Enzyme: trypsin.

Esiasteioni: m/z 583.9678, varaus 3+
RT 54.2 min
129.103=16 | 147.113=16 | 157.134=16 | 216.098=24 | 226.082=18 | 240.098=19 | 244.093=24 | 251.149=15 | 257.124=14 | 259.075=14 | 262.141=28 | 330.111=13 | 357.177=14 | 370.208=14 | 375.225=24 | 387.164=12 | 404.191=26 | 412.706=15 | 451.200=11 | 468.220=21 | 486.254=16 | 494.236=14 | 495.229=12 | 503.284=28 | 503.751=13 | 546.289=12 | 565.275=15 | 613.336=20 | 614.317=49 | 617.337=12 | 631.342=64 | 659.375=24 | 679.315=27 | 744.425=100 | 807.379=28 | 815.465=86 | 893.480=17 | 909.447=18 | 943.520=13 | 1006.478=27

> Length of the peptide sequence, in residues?
Peptide length = 15 residues.

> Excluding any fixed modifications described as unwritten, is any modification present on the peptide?
No, none to report.

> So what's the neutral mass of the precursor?
1748.882 Da, calculated as (m/z − 1.00728) × 3.

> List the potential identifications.
NEIHANQQAIQQLDK
Certainty: almost certain, 99%

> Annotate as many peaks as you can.
  147.113 y1
  262.141 y2
  375.225 y3
  503.284 y4
  631.342 y5
  744.425 y6
  815.465 y7
  943.520 y8
  244.093 b2
  357.177 b3
  494.236 b4
  565.275 b5
  679.315 b6
  807.379 b7
  404.191 b7^2
  468.220 b8^2
  1006.478 b9
  129.103 y1-18
  486.254 y4-17
  613.336 y5-18
  614.317 y5-17
  226.082 b2-18
  495.229 b9-17^2
  216.098 a2
  251.149 IH internal
  257.124 QQ internal
  370.208 IQQ internal

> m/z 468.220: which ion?
The ion b8^2 accounts for m/z 468.220: the first 8 residues (NEIHANQQ), charge 2+.